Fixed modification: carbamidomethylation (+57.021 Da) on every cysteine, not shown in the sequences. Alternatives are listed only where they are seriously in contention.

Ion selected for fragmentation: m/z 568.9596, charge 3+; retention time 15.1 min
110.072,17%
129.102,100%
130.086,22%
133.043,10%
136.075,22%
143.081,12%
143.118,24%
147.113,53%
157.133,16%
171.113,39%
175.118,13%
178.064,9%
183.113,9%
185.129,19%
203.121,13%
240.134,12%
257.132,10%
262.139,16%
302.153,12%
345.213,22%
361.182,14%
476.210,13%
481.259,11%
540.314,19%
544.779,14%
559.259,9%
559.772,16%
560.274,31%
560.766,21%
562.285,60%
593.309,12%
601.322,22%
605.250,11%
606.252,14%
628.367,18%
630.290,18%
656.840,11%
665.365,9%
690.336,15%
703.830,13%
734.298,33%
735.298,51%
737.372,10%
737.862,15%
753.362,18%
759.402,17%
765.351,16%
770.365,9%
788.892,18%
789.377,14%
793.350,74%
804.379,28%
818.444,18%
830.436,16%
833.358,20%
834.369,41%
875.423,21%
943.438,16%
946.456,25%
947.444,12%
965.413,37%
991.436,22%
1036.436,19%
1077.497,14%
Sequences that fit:
1. KAVESLMAANEEKER (99%)
Modified residues: none | Elemental formula: C70H121N21O26S | Monoisotopic mass: 1703.8512 Da | Mass error: +3.4 ppm | Explained intensity: 16% | Bonds covered: 9 of 14 | Protein: Liprin-beta-1 (Ppfibp1, Q8C8U0) | Position in protein: 279-293 | Organism: Mus musculus | Residues whose order the peaks leave open: E4-L6, E11-E14
Identified fragments: y6 = 804.379, y8 = 946.456, y7 = 875.423, y13 2+ = 753.362, b6 = 628.367, y14 2+ = 788.892, b7 = 759.402, b8 = 830.436, y5 = 690.336, y9 = 1077.497, y12 2+ = 703.830, y1 = 175.118, b2-NH3 = 183.113

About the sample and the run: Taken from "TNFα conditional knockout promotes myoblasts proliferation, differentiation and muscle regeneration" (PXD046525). The origin of the sample is Mus musculus. The sample: material: primary myoblasts; genotype: floxed control (Tnf flox); time: 2 days differentiation; extract: cytoplasmic protein fraction. enzyme=trypsin. Acquired on Orbitrap Exploris 480 with HCD.